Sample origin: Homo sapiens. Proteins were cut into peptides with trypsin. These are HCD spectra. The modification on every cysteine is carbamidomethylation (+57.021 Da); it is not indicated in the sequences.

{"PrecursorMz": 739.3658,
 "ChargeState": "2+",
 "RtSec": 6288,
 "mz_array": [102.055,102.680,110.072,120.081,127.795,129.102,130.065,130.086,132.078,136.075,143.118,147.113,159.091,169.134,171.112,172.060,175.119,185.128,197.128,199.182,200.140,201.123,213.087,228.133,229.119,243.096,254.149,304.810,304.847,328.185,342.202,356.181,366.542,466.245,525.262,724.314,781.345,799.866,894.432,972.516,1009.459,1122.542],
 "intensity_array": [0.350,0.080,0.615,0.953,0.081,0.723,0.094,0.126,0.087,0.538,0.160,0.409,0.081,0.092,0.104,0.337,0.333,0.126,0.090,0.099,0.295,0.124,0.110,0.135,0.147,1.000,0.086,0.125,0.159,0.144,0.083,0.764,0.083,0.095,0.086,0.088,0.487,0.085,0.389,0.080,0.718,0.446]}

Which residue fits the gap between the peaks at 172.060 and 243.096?
Delta = 71.036; match: alanine (A) (residue mass 71.037).

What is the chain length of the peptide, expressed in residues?
The peptide has 13 residues.

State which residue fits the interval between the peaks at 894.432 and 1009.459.
That is a gap of 115.027, so it matches aspartate (D) (residue mass 115.027).

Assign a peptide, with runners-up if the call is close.
[+42.0106]-EALIDLGEEFSGR
Match confidence: 99%

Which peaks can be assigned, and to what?
243.096	b2
120.081	imm F
356.181	b3
1009.459	y9
781.345	y7
1122.542	y10
894.432	y8
102.055	imm E
172.060	b1
175.119	y1
143.118	int(LG-CO)
229.119	int(ID)
328.185	a3
185.128	int(AL)
201.123	int(ID-CO)
171.112	int(LG)
466.245	y4
342.202	int(LID)